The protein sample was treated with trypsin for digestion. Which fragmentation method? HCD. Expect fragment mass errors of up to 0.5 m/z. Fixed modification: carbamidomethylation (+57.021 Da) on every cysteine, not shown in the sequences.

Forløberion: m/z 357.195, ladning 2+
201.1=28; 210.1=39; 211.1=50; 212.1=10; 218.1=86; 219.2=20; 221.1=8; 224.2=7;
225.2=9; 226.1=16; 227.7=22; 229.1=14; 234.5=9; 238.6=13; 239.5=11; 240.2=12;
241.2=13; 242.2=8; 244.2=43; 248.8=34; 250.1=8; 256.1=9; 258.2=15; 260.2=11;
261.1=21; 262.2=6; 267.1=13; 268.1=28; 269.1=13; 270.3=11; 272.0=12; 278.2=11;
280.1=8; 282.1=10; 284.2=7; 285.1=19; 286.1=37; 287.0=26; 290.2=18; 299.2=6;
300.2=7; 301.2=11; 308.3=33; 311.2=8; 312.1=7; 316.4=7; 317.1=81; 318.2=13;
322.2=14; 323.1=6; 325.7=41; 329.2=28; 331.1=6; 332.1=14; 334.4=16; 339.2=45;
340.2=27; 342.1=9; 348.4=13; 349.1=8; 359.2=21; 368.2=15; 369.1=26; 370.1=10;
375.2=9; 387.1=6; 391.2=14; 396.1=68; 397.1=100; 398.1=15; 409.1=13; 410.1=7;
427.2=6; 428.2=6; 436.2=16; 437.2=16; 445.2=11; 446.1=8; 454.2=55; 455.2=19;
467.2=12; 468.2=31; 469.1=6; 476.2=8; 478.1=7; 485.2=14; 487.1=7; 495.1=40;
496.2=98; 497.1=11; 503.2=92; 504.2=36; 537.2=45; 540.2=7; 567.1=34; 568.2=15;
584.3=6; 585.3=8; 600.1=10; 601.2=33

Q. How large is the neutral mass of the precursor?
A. 712.375 Da; that is (m/z − 1.00728) times 2.

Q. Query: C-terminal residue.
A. K, that is, lysine.

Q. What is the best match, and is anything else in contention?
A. {"[Gln->pyro-Glu]-QVGEVAK": "high"}

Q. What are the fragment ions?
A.
201.1	y2-17
211.1	b2
218.1	y2
240.2	a3
268.1	b3
299.2	y3-18
300.2	y3-17
317.1	y3
348.4	parent-18^2
397.1	b4
398.1	b4+i
496.2	b5
497.1	b5+i
503.2	y5
504.2	y5+i
584.3	y6-18

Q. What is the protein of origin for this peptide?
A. Chaperone protein DnaK (dnaK, P17820), residues 48 to 54.

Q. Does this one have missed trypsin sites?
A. No missed cleavages.